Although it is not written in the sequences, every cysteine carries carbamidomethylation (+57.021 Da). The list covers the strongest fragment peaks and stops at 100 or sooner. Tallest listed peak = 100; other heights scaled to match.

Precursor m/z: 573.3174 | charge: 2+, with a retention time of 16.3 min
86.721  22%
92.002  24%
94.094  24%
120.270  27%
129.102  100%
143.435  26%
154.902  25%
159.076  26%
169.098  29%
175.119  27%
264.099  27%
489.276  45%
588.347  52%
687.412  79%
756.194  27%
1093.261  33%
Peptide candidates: {"TGDGKVVNISR": 0.99}
Molecular formula: C47H84N16O17
Precursor error: +0.2 ppm
Bond coverage: 5 of 10
Measured neutral mass: 1144.620 Da
Order taken from the database: T1-G2, D3-K5, N8-S10
Interpreted peaks:
* 159.08 = b(2)
* 175.12 = y(1)
* 489.28 = y(4)
* 588.35 = y(5)
* 687.41 = y(6)

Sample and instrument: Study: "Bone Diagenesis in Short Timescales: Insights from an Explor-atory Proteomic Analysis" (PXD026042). The sample originates from Rattus rattus. Exploratory bottom-up proteomics of rat limb bones to see how post-mortem conditions affect bone protein decay over short forensic timescales. Whole carcasses and excised fleshed limbs were exposed on a plastic surface, and defleshed bones were buried in soil. Samples were retrieved at intervals over 28 weeks, with 0-week controls. Experimental condition: material: limb bone; extract: acid-insoluble guanidine hydrochloride extract. The enzyme used for digestion was trypsin. Which instrument? Q Exactive HF.